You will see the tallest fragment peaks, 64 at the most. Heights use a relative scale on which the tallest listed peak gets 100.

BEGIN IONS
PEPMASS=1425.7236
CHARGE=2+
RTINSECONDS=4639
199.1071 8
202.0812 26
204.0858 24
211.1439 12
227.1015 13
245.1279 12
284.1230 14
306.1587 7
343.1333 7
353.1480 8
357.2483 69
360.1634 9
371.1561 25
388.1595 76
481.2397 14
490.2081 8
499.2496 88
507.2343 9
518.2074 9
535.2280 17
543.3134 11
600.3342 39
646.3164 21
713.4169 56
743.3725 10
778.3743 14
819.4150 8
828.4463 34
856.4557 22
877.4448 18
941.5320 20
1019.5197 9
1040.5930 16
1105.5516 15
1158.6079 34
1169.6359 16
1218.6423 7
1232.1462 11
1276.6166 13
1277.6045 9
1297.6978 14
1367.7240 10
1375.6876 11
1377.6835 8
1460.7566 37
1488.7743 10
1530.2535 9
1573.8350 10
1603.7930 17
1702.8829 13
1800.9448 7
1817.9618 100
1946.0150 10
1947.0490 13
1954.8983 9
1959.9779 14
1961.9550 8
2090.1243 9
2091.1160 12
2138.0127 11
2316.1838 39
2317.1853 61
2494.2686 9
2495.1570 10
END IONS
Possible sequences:
  SNWFPEGSKPFIYQEVIDLGGEPIK	99%
Mods: none; Chemical formula: C134H196N30O39; Matched intensity: 74%; Bond coverage: 16 of 24; Source protein: Alpha-amylase 1A (AMY1A, P0DUB6); Protein's organism: Homo sapiens; Neutral mass: 2849.433 Da
Labelled peaks: 199.1071 [internal PE-CO], 202.0812 [b(2)], 211.1439 [internal PI], 227.1015 [internal PE], 245.1279 [internal FP], 284.1230 [internal PEG], 357.2483 [y(3)], 360.1634 [a(3)], 371.1561 [internal PEGS], 388.1595 [b(3)], 499.2496 [internal PEGSK], 507.2343 [a(4)], 518.2074 [b(4)-NH3], 535.2280 [b(4)], 543.3134 [y(5)], 600.3342 [y(6)], 713.4169 [y(7)], 778.3743 [internal PFIYQE], 828.4463 [y(8)], 941.5320 [y(9)], 1040.5930 [y(10)], 1158.6079 [y(21)²⁺], 1169.6359 [y(11)], 1232.1462 [y(22)²⁺], 1277.6045 [b(11)], 1297.6978 [y(12)], 1460.7566 [y(13)], 1573.8350 [y(14)], 1702.8829 [y(15)-H2O], 1800.9448 [y(16)-NH3], 1817.9618 [y(16)], 2090.1243 [y(19)], 2091.1160 [y(19) M+1], 2138.0127 [b(18)], 2316.1838 [y(21)], 2317.1853 [y(21) M+1]

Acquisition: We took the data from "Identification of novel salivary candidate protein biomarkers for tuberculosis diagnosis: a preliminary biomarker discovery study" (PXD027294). Organism of origin: Homo sapiens. Conditions of this sample: material: saliva. Protease for the digest: trypsin. The fragmentation method was HCD, and the measurements were made on Q Exactive.